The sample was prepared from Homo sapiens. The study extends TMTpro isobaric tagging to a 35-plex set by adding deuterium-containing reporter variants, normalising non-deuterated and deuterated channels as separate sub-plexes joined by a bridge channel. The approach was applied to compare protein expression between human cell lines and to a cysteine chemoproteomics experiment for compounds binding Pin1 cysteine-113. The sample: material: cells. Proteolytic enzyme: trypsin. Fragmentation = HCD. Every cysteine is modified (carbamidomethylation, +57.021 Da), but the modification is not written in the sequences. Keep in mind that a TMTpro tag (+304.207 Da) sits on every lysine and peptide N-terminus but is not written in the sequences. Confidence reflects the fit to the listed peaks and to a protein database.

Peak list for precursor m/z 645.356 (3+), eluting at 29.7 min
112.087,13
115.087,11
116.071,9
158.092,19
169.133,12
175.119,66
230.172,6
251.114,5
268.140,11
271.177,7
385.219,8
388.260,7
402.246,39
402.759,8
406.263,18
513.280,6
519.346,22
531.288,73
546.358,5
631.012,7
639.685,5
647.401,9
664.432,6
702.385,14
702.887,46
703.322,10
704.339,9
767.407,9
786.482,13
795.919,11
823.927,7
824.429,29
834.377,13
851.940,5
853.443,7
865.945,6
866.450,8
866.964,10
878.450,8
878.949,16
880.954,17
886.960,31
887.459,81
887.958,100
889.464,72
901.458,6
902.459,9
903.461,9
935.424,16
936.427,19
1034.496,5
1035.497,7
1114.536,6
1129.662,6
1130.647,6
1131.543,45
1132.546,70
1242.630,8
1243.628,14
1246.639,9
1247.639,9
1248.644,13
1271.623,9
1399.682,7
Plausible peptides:
#1 TIQRPVTMGDEGGLR (99%)
Chemical formula: C75[13C]7H141N23[15N]2O26S | Share of listed intensity explained: 35% | Cleavages seen: 11 of 14 | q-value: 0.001 | From protein: Helicase-like transcription factor (HLTF, Q14527) | Protein positions: 617-631 | Species: Homo sapiens | Stretches of unproven order: M8-D10
Matched peaks: immonium R-NH3 at 112.087; y(1)-NH3 at 158.092; y(1) at 175.119; y(2)-NH3 at 271.177; y(4)-NH3 at 385.219; y(4) at 402.246; b(1) at 406.263; y(5)-H2O at 513.280; b(2) at 519.346; y(5) at 531.288; b(3) at 647.401; b(10)++ at 702.385; b(4)-NH3 at 786.482; b(13)++ at 823.927; y(8) at 834.377; y(9) at 935.424; y(9) M+1 at 936.427; y(10) at 1034.496; y(11) at 1131.543